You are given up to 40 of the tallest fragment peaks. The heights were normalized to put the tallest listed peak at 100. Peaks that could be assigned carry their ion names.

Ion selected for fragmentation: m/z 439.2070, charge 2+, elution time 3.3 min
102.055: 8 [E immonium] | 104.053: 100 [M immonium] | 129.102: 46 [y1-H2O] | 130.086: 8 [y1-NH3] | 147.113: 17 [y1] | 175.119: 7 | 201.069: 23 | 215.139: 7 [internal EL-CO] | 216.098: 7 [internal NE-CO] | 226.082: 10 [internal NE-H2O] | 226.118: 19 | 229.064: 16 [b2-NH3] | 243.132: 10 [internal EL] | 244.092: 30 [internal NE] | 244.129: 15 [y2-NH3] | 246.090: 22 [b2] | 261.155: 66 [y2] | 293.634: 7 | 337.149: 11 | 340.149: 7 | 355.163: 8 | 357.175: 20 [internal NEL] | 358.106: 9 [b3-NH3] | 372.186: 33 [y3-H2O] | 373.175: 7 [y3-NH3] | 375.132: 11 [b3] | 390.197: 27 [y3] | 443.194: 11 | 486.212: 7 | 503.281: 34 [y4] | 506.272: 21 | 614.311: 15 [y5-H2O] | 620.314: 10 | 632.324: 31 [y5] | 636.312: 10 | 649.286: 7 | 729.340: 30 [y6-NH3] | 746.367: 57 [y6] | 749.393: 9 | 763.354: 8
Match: MNELENK
Assignment confidence: very high, 99%
Mods: none
Molecular formula: C35H60N10O14S
Mass error: -1.9 ppm
Share of listed intensity explained: 79%
Cleavages seen: 6 of 6
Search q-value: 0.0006
Precursor neutral mass: 876.399 Da

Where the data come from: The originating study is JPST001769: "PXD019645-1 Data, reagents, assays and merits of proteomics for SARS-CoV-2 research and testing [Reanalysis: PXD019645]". The digesting enzyme was trypsin. MS/MS acquired on Orbitrap Fusion Lumos.